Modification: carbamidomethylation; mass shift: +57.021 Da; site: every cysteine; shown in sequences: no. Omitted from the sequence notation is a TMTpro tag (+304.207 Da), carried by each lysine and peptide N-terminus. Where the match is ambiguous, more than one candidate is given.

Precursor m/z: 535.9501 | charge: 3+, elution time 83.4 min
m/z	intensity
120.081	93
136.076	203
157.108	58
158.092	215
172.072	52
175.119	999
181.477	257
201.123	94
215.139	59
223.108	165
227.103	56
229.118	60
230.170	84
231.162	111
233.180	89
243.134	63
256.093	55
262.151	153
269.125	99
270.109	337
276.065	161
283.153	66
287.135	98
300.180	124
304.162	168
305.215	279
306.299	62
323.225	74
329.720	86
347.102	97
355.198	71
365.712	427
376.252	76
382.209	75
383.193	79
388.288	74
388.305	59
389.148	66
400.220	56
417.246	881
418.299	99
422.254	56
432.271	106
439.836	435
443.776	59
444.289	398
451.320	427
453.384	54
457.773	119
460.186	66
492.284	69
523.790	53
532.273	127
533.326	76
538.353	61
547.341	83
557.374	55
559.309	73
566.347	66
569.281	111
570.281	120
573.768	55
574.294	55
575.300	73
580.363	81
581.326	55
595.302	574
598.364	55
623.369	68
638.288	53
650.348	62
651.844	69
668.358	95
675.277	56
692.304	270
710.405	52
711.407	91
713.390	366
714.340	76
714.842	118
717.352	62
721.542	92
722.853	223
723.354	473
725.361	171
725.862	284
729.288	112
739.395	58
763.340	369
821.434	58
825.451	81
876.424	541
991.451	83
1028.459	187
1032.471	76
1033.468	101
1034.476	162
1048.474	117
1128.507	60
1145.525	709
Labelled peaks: y1-H2O 157.108, y1-NH3 158.092, y1 175.119, internal DL-CO 201.123, internal LE-CO 215.139, internal DL 229.118, b1++ 231.162, internal LE 243.134, internal PGD 270.109, internal CD 276.065, y2-NH3 287.135, y2 304.162, tag ion 305.215, internal ACD 347.102, b4++ 365.712, internal PGDL 383.193, internal CDL 389.148, y3-NH3 400.220, y3 417.246, b5++ 422.254, b6++ 457.773, internal DLAC 460.186, y4 532.273, b8++ 595.302, b3-NH3 598.364, b9++ 651.844, y5-NH3 675.277, y5 692.304, b4-NH3 713.390, y6 763.340, y7 876.424, y8 991.451, y9 1048.474, y10-NH3 1128.507, y10 1145.525
Proposed peptide: RPGDLACDLER - 99%
Modifications: only the fixed ones | Formula: C60[13C]7H113N19[15N]2O22S | Monoisotopic mass: 1604.8265 Da | Precursor error: +1.2 ppm | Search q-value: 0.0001 | Source protein: StAR-related lipid transfer protein 3 (Stard3, Q61542) | Position in protein: 4-14 | Protein's organism: Mus musculus

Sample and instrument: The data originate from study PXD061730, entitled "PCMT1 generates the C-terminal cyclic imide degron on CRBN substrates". Organisms in this study: Homo sapiens and Mus musculus. Digestion was done with trypsin. Mass spectrometer Orbitrap Eclipse, fragmentation HCD.